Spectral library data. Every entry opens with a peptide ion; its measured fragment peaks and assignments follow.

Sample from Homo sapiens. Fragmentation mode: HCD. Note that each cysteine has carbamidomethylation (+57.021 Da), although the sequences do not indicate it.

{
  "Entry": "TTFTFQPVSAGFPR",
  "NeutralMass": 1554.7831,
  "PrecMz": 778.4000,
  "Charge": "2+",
  "ions": [[110.071, 7], [120.081, 48, "imm F"], [129.102, 14], [130.065, 4], [130.086, 11], [136.076, 12], [147.113, 8], [157.097, 4], [159.092, 11], [165.102, 3], [169.133, 4], [175.108, 7, "a2"], [175.119, 10, "y1"], [175.144, 5], [185.092, 11, "b2-18"], [201.123, 4], [203.103, 11, "b2"], [221.128, 15], [231.113, 10], [249.123, 22], [255.145, 8, "y2-17"], [266.151, 3], [272.171, 9, "y2"], [276.134, 10, "int(AGF)"], [276.192, 7], [277.118, 3], [288.135, 3], [307.144, 4], [332.161, 21, "b3-18"], [350.172, 5, "b3"], [355.199, 3, "int(PVSA)"], [377.181, 6, "int(TFQ)"], [389.185, 3], [397.188, 3], [415.197, 5], [433.207, 13, "b4-18"], [447.256, 9], [451.218, 7, "b4"], [470.754, 5, "y9-18^2"], [476.262, 6, "y4"], [531.299, 4], [547.301, 5, "y5"], [559.296, 3], [562.273, 4], [580.285, 4], [633.345, 6], [634.344, 10], [733.417, 5], [759.402, 4], [760.390, 6], [813.450, 5], [830.398, 31], [830.478, 100], [934.529, 3], [940.536, 3], [941.520, 6], [958.449, 11], [958.548, 29], [1105.506, 12], [1105.630, 19], [1206.550, 10], [1206.688, 15], [1353.610, 4], [1353.773, 5]]
}
Est. probability: 0.99